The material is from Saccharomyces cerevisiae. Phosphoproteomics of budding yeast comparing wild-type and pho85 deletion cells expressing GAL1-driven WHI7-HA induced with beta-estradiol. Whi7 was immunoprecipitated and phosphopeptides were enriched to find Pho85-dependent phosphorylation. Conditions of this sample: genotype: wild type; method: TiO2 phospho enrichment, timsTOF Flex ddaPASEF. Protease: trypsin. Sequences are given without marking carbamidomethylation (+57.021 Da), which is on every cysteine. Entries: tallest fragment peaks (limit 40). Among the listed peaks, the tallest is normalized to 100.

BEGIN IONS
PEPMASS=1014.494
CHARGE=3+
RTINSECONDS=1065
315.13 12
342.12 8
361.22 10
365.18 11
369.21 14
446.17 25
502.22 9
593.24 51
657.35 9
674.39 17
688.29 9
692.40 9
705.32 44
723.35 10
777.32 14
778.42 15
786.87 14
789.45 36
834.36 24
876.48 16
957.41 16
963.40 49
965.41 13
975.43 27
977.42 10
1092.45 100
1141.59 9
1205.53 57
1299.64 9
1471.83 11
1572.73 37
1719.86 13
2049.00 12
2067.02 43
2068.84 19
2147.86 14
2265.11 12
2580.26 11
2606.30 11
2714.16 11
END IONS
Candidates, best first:
1. NAEMFPSPTPPLVSPTAVIEEENDDSVR, 90%
PTMs: none
Monoisotopic mass: 3040.4335 Da
Share of listed intensity explained: 62%
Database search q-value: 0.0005
Organism: Saccharomyces cerevisiae
Identified fragments:
y9 1092.45
y10 1205.53
b5 593.24
y8 963.40
y6 705.32
y19 2067.02
b9 975.43
b4 446.17
y7 834.36
b9-H2O 957.41
int(PTAV) 369.21
b7 777.32
y19-H2O 2049.00
y21 2265.11
b3 315.13
y3 361.22
y6-NH3 688.29